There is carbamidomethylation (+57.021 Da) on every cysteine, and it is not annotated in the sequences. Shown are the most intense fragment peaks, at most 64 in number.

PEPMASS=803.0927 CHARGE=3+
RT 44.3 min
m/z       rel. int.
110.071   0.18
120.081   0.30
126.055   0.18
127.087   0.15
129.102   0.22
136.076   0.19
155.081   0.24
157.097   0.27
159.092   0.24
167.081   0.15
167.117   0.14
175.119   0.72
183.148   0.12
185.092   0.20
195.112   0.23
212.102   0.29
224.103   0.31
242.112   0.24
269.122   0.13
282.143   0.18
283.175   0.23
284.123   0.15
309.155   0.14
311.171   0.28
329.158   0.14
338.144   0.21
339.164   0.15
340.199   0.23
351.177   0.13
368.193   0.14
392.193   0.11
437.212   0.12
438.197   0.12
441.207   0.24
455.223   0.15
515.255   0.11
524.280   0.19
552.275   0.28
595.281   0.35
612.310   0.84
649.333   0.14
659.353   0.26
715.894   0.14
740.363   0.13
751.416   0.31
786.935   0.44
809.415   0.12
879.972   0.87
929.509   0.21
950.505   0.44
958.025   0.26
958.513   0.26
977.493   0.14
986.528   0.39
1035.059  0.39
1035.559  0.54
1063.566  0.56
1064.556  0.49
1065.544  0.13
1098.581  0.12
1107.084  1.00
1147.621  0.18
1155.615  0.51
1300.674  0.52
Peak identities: y1 at 175.119; y5 at 515.255; y6 at 612.310; y7 at 740.363; y9 at 950.505; y10 at 1064.556; y12^2 at 659.353; y13^2 at 715.894; y14^2 at 751.416; y15^2 at 786.935; y16^2 at 879.972; y17^2 at 929.509; y18^2 at 958.025; y19^2 at 986.528; y20^2 at 1035.059; y21^2 at 1063.566; y22^2 at 1107.084; y23^2 at 1155.615; b2 at 195.112; b3 at 282.143; b4 at 339.164; b8 at 649.333; b11 at 977.493; y4-NH3 at 441.207; y6-NH3 at 595.281; y12-NH3 at 1300.674; y22-NH3^2 at 1098.581; a2 at 167.117; a4 at 311.171; int. GP-CO at 127.087; int. GV-CO at 129.102; int. GP at 155.081; int. GV at 157.097; int. PS-H2O at 167.081; int. PS at 185.092; int. NP at 212.102; int. PSG-H2O at 224.103; int. PSG at 242.112; int. GPGG at 269.122; int. PGE at 284.123; int. PGPG at 309.155; int. PGPGE at 438.197; imm W at 159.092; y20^2 M+1 at 1035.559
Candidate: PPSGPGGVWAALPRNPLQPGPGER 99%
PTMs: none
Theoretical neutral mass: 2406.2557 Da
Precursor error: +0.3 ppm
Bond coverage: 18 of 23

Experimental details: Fragmentation | HCD. The peptides are synthetic standards.